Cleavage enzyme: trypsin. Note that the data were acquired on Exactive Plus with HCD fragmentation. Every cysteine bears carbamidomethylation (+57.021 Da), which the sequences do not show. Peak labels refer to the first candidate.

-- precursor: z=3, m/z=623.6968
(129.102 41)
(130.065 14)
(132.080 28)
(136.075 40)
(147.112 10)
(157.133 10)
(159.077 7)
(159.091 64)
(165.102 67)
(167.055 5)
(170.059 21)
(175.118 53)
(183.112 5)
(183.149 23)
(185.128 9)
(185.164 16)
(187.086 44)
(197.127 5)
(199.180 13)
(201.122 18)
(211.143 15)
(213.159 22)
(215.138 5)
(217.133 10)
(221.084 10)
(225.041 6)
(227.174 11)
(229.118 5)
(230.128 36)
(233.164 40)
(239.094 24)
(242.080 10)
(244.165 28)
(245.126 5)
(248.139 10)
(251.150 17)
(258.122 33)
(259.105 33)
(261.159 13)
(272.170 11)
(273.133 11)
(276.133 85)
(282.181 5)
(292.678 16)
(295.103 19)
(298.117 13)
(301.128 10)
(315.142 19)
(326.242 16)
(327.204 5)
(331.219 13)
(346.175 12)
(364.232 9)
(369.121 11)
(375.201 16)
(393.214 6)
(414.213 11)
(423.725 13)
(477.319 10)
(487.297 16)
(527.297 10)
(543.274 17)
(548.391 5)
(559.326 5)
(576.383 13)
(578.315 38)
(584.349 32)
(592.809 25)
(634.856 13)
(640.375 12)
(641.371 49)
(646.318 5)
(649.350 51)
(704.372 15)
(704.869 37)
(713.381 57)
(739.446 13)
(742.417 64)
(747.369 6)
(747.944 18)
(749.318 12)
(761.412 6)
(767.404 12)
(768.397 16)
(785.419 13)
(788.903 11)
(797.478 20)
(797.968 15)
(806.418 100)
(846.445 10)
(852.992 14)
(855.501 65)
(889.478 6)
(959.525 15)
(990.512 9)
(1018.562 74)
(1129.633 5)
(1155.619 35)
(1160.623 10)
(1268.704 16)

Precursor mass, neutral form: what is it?
Evaluating 3 × (m/z − 1.00728) gives 1868.069 Da.

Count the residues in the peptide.
The peptide has 17 residues.

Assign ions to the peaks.
175.118,y1
487.297,y5
584.349,y6
292.678,y6^2
641.371,y7
742.417,y8
855.501,y9
1018.562,y10
1155.619,y11
578.315,y11^2
1268.704,y12
634.856,y12^2
747.944,y14^2
797.478,y15^2
276.133,b2
375.201,b3
852.992,y16-NH3^2
258.122,b2-H2O
259.105,b2-NH3
248.139,a2
326.242,internal-VLI
364.232,internal-ILH
414.213,internal-LHY
477.319,internal-LILH
527.297,internal-ILHY
136.075,Imm-Y

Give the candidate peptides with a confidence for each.
FQVLILHYLTGPGAALR [99%]

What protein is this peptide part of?
DUF3786 domain-containing protein (Moth_1159, Q2RJB6), residues 82 to 98 (not unique: other genes encoding it, 3).

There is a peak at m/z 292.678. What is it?
At m/z 292.678 the ion is y6^2, which denotes the last 6 residues (PGAALR), charge 2+.

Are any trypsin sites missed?
None.